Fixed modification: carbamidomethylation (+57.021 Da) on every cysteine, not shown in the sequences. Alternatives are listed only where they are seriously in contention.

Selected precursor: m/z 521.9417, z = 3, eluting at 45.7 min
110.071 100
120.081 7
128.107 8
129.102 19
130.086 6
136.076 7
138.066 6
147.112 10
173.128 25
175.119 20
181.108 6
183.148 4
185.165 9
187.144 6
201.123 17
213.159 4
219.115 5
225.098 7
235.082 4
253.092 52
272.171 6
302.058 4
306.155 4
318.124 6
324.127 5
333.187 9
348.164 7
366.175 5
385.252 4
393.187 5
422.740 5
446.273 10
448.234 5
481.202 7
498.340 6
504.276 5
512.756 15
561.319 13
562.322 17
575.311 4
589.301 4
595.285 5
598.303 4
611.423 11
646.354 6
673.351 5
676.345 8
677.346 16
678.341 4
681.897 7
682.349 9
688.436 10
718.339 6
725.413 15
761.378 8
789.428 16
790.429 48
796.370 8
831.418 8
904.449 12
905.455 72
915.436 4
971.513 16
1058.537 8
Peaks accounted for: 110.07 = imm(H) | 173.13 = a2 | 175.12 = y1 | 201.12 = b2 | 971.51 = y9 | 446.27 = y4 | 333.19 = y3 | 682.35 = y13^2 | 1058.54 = y10 | 761.38 = y7 | 646.35 = y6 | 673.35 = y13-H2O^2 | 393.19 = internal PAHS | 589.30 = y11-H2O^2 | 306.16 = internal PAH | 598.30 = y11^2 | 575.31 = y5
Ranked matches: {"VTPAHSPIDAEIGTR": 0.99}
Mods: none; Elemental formula: C67H110N20O23; Calculated mass: 1562.8053 Da; Matched intensity: 33%; Bond coverage: 10 of 14; Organism: Mus musculus; Observed mass: 1562.803 Da; Order not fixed by the main ion series: V1-T2, P3-A4, P7-I8, G13-T14
Looks chimeric with: HDLDLICR, 2+, precursor 521.26. Ions: 253.09 = b2 | 366.18 = b3 | 448.23 = y3 | 481.20 = b4 | 561.32 = y4 | 676.35 = y5 | 789.43 = y6 | 904.45 = y7

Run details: The sample under study is from Mus musculus. Conditions of this sample: strain: C57BL/6; material: jejunum enterocytes. Proteins were digested with trypsin. The technique used to fragment the peptides was HCD.